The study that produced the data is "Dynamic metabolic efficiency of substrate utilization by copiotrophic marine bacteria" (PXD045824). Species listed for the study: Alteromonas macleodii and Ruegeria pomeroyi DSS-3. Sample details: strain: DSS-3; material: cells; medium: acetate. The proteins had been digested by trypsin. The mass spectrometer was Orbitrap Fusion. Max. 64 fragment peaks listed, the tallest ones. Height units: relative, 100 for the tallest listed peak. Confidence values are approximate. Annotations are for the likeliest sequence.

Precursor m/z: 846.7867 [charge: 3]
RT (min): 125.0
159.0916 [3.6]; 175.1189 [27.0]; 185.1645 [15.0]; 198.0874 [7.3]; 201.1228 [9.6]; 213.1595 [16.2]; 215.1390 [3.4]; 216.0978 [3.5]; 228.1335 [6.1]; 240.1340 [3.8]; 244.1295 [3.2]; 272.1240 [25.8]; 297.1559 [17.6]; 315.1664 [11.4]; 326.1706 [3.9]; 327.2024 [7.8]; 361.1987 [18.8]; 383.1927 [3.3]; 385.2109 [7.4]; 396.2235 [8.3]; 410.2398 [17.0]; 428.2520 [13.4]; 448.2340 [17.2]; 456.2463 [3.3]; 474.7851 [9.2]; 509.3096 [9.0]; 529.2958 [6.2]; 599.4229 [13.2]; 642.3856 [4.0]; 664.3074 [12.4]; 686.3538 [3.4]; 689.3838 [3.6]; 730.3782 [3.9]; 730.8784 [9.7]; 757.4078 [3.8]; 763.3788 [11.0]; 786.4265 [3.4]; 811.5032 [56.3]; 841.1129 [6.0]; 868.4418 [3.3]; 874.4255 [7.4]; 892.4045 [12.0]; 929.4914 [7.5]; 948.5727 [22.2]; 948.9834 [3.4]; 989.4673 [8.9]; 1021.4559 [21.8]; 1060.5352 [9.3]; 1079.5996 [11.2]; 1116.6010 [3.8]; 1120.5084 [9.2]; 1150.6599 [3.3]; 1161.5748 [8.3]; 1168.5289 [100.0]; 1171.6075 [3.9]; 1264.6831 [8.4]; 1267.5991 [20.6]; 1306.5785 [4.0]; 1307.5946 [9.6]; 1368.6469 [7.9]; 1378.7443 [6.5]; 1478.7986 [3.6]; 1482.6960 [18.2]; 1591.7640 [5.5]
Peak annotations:
* 175.1189 = y1+ +R
* 599.4229 = y5+
* 811.5032 = y7+ +PD
* 948.5727 = y8+ +H
* 474.7851 = y8++
* 1079.5996 = y9+ +M
* 1264.6831 = y11+ +NA
* 689.3838 = y12++ +L
* 1478.7986 = y13+ +T
* 948.9834 = y17++
* 315.1664 = b3+ +KGE
* 529.2958 = b5+ +TL
* 642.3856 = b6+ +I
* 757.4078 = b7+ +D
* 929.4914 = b9+ +TA
* 1060.5352 = b10+ +M
* 1161.5748 = b11+ +T
* 730.3782 = b14++ +LNA
* 297.1559 = b3-H2O+
* 456.2463 = b9-H2O++
* 686.3538 = b13-NH3++
* 841.1129 = p-NH3+++
* 326.1706 = internal-PDL
Hits:
1) KGETLIDTAMTLNAMHPDLLVVR (secure, 98%)
Error: +1.5 ppm
Matched intensity: 34%
Cleavages seen: 13 of 22
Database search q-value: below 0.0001
From protein: Aspartate carbamoyltransferase catalytic subunit (pyrB, Q5LX75)
Location: 86-108
Protein's organism: Ruegeria pomeroyi